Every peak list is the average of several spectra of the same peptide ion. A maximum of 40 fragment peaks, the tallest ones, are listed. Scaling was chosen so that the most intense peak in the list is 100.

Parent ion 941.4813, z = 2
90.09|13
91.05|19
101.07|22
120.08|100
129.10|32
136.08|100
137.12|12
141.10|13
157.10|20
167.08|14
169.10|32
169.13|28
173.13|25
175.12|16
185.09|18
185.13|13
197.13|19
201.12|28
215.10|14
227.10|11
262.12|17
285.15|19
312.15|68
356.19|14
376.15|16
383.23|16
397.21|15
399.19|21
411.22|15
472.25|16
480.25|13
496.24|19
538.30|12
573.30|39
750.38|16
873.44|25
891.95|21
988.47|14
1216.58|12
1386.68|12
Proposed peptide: VPAIN[Deamidated]GILDDGKDTPAER
ID confidence: 99%
PTMs: deamidation on N5
Calculated monoisotopic mass: 1880.9480 Da
Backbone bonds with an ion: 9 of 17
Labelled peaks: y5 at 573.30, a2 at 169.13, y8 at 873.44, y17^2 at 891.95, internal-TPAE at 399.19, b2 at 197.13, y4 at 472.25, y1 at 175.12, internal-PAIN[Deamidated] at 397.21, y9 at 988.47, y11 at 1216.58, y13 at 1386.68

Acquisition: Sample organism: Escherichia coli. Ion dissociation was performed by HCD.